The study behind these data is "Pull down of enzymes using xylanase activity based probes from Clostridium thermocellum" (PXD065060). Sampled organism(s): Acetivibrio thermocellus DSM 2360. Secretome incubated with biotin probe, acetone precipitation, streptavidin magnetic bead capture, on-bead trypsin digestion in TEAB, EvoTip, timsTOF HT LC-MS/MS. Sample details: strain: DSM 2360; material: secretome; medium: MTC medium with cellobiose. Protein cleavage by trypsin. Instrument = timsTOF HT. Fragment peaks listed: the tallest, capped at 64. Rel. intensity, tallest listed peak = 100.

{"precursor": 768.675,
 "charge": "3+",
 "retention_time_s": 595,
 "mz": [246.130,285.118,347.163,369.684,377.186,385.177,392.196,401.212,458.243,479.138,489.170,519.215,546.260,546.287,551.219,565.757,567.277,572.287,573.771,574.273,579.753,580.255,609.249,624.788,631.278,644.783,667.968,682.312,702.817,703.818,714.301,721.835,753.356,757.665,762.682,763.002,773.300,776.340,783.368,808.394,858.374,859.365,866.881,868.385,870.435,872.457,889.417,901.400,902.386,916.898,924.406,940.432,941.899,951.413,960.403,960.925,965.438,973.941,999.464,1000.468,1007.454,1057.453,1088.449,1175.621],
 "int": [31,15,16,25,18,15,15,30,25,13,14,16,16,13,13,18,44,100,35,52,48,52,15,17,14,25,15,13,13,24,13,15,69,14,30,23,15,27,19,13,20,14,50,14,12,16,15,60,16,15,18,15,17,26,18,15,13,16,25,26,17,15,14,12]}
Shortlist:
1. IC[+57.0215]LANPNC[+57.0215]NTFVM[+15.9949]WGFTDK (confidence 0.90)
Formula: C101H150N26O30S3; Bond coverage: 8 of 18; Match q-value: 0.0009; Species: Acetivibrio thermocellus
Labelled peaks: 246.13 [a2], 377.19 [y6^2], 458.24 [b4], 567.28 [y5], 572.29 [b5], 573.77 [y9^2], 753.36 [y6], 762.68 [p-18^3], 763.00 [p-17^3], 783.37 [b7], 858.37 [y14-17^2], 866.88 [y14^2], 999.46 [y8], 1000.47 [y8+i], 1007.45 [y17-17^2], 1057.45 [b9]